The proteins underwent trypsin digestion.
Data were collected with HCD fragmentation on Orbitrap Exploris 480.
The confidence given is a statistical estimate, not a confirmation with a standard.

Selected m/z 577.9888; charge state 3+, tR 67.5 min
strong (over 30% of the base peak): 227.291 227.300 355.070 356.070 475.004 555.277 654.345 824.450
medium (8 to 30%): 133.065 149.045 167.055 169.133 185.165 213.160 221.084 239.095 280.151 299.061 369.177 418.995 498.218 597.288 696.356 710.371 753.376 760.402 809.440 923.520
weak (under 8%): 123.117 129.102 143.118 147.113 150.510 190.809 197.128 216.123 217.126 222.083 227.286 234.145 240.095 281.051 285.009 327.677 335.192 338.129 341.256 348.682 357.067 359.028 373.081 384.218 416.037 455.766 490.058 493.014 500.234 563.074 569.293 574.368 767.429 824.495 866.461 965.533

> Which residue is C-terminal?
Lysine (K).

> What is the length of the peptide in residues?
Peptide length = 17 residues.

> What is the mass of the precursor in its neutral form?
1730.945 Da, the result of (m/z minus 1.00728) times 3.

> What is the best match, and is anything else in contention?
VLPVGDEVVGIVGYTSK, probability 0.99

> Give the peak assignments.
y8+ 824.450 | y6+ 654.345 | y5+ 555.277 | a2+ 185.165 | internal PVGDEV 597.288 | b2+ 213.160 | internal PVGDE 498.218 | y9+ 923.520 | y15++ 760.402 | b7+ 710.371 | internal PVGD 369.177 | b8+ 809.440 | b10+ 965.533 | y7+ 767.429 | y3+ 335.192 | y2+ 234.145 | y6++ 327.677 | y7++ 384.218 | y1-H2O+ 129.102 | y1+ 147.113

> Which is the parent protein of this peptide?
5'-nucleotidase (NT5E, P21589), residues 163 to 179.

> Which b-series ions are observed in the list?
b2, b7, b8 and b10.